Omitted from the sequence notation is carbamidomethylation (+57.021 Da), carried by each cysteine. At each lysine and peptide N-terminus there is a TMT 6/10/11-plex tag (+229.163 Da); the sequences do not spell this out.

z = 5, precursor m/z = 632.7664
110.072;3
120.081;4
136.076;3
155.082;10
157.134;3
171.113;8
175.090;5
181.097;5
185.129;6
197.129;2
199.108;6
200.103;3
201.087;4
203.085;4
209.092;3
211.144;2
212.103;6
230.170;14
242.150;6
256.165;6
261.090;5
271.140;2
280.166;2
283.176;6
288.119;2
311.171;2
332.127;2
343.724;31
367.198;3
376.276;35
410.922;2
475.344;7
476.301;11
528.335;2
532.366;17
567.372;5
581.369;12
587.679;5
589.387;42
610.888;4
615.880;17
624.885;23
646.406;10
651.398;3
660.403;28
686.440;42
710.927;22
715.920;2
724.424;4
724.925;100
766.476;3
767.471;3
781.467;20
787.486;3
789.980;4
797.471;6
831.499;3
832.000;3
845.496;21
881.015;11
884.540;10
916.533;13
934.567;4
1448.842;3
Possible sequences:
- GLQVRPAPLSAELQAALAMEPTPGGVK, almost certain, 99%
Modifications: only the fixed ones; Calculated monoisotopic mass: 3158.7891 Da; Explained intensity: 85%; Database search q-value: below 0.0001; Protein: Diphosphomevalonate decarboxylase (MVD, P53602); Observed mass: 3158.796 Da; Order not shown by the fragments: G1-Q3, V4-A7, P8-L9, L17-E20
Assigned peaks:
110.072;3 "?"
120.081;4 "?"
136.076;3 "?"
155.082;10 "internal PG"
157.134;3 "internal AL-CO"
171.113;8 "internal PT-CO"
175.090;5 "internal AM-CO"
181.097;5 "internal PT-H2O"
185.129;6 "internal AL"
197.129;2 "?"
199.108;6 "internal PT"
200.103;3 "internal QA"
201.087;4 "internal AE"
203.085;4 "internal AM"
209.092;3 "?"
211.144;2 "internal PL"
212.103;6 "internal PGG"
230.170;14 "tag ion"
242.150;6 "internal LQ"
256.165;6 "internal AAL"
261.090;5 "internal ME"
271.140;2 "internal QAA"
280.166;2 "?"
283.176;6 "?"
288.119;2 "internal SAE"
311.171;2 "internal PGGV"
332.127;2 "internal AME"
343.724;31 "y5^2"
367.198;3 "?"
376.276;35 "y1"
410.922;2 "?"
475.344;7 "y2"
476.301;11 "b7^2"
528.335;2 "b3"
532.366;17 "y3"
567.372;5 "?"
581.369;12 "b9^2"
587.679;5 "?"
589.387;42 "y4"
610.888;4 "?"
615.880;17 "b10-H2O^2"
624.885;23 "b10^2"
646.406;10 "?"
651.398;3 "b11-H2O^2"
660.403;28 "b11^2"
686.440;42 "y5"
710.927;22 "?"
715.920;2 "b12-H2O^2"
724.424;4 "?"
724.925;100 "b12^2"
766.476;3 "b5-NH3"
767.471;3 "?"
781.467;20 "b13^2"
787.486;3 "y6"
789.980;4 "?"
797.471;6 "?"
831.499;3 "?"
832.000;3 "?"
845.496;21 "b14^2"
881.015;11 "b15^2"
884.540;10 "y7"
916.533;13 "b16^2"
934.567;4 "b7-NH3"
1448.842;3 "b12"

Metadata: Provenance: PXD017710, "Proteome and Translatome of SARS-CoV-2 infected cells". Sample source (organism): Homo sapiens. Human cells were infected with SARS-CoV-2 and their proteome and translatome were profiled at 2, 6, 10 and 24 hours after infection. Samples were multiplexed with TMT labelling, with a bridge channel of control sample, and the pooled multiplex was fractionated by high-pH reversed-phase chromatography. Conditions of this sample: run type: fraction series; material: cells; fraction: 6. The protease here was trypsin. Instrument and fragmentation method: Q Exactive HF, HCD.